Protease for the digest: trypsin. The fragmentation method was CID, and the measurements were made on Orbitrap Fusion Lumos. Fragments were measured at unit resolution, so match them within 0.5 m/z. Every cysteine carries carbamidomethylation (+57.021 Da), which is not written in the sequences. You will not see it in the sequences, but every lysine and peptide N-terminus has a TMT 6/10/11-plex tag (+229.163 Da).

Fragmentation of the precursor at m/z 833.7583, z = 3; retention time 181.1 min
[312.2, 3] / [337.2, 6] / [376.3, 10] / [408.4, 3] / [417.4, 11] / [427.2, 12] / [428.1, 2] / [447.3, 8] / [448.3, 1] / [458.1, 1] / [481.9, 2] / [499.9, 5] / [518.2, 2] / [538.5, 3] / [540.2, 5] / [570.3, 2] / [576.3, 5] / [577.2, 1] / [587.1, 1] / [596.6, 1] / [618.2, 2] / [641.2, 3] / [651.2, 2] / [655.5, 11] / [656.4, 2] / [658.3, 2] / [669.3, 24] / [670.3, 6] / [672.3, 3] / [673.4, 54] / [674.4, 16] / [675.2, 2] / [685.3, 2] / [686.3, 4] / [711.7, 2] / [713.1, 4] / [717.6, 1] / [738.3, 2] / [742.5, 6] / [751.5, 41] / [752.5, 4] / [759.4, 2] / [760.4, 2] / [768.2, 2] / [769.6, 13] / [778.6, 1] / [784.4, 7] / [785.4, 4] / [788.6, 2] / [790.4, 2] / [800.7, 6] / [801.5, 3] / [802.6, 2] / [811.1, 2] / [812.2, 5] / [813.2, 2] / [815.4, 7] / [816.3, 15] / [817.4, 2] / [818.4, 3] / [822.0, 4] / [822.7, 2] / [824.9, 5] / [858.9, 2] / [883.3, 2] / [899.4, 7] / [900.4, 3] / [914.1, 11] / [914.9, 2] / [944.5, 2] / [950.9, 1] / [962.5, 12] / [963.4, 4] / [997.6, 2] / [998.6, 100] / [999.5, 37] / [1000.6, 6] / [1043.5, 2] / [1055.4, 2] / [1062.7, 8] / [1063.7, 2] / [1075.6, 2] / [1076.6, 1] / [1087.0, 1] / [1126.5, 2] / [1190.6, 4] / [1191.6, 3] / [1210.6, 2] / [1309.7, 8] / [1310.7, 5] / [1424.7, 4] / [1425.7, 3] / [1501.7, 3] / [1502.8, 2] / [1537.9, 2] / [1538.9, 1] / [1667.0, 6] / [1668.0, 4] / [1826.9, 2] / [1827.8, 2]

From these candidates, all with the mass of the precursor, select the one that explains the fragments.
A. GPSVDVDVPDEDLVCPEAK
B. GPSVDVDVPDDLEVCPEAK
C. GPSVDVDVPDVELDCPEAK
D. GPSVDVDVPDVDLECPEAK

D

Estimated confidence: confident
Fragment matches:
- y1, 376.3
- y2, 447.3
- y3, 576.3
- y4, 673.4
- y4²⁺, 337.2
- y5²⁺, 417.4
- y6, 962.5
- y7, 1075.6
- y7²⁺, 538.5
- y8, 1190.6
- y11, 1501.7
- y11²⁺, 751.5
- b4, 570.3
- b5, 685.3
- b6, 784.4
- b8, 998.6
- b10, 1210.6
- b11, 1309.7
- b11²⁺, 655.5
- b12, 1424.7
- b13, 1537.9
- b13²⁺, 769.6
- b15, 1826.9
- b15²⁺, 914.1
- b18²⁺, 1062.7
- y5-H2O, 815.4
- y5-NH3, 816.3
- y11-H2O²⁺, 742.5
- y2+i, 448.3
- y3+i, 577.2
- y4+i, 674.4
- b6+i, 785.4
- y5-NH3+i, 817.4
- y6+i, 963.4
- b8+i, 999.5
- y7+i, 1076.6
- y8+i, 1191.6
- b11+i, 1310.7
- b12+i, 1425.7
- y11+i, 1502.8
- b13+i, 1538.9
- b15+i, 1827.8